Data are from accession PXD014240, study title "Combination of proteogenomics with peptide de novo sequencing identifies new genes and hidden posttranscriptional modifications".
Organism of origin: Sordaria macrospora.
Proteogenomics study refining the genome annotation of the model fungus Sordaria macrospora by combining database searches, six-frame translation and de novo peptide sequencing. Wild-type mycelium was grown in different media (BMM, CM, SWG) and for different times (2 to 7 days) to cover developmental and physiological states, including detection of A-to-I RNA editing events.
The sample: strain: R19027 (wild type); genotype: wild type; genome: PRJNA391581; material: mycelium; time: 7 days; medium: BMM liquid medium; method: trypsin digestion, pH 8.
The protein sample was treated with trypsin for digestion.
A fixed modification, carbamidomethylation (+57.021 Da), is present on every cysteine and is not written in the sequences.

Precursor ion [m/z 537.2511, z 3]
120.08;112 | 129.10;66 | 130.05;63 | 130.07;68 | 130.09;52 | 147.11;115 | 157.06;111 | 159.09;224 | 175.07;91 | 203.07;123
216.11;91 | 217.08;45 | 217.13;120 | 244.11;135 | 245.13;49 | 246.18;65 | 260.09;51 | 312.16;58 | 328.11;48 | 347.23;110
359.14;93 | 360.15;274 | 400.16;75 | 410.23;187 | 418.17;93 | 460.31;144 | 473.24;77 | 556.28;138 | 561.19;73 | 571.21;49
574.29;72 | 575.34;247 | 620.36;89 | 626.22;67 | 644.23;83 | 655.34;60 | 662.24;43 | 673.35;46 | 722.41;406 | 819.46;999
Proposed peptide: SDGWDTEPFDLTVK
Confidence: confident, 99%
Modifications: none
Chemical formula: C72H104N16O26
Monoisotopic mass: 1608.7308 Da
Precursor error: +0.4 ppm
Intensity explained: 81%
Protein: Peptidase M20 dimerisation domain-containing protein (SMACR_06937, A0A8S8ZS56)
Taxon: Sordaria macrospora
Peak annotations: 120.08: imm F; 129.10: y1-H2O; 130.09: y1-NH3; 147.11: y1; 159.09: imm W; 175.07: a2; 203.07: b2; 216.11: int. GW-CO; 217.08: int. DT; 217.13: int. PF-CO; 244.11: int. GW; 245.13: int. PF; 246.18: y2; 260.09: b3; 347.23: y3; 359.14: int. DGW; 360.15: int. PFD; 410.23: y7++; 460.31: y4; 473.24: int. PFDL; 561.19: b5; 575.34: y5; 644.23: b6-H2O; 662.24: b6; 673.35: int. PFDLTV; 722.41: y6; 819.46: y7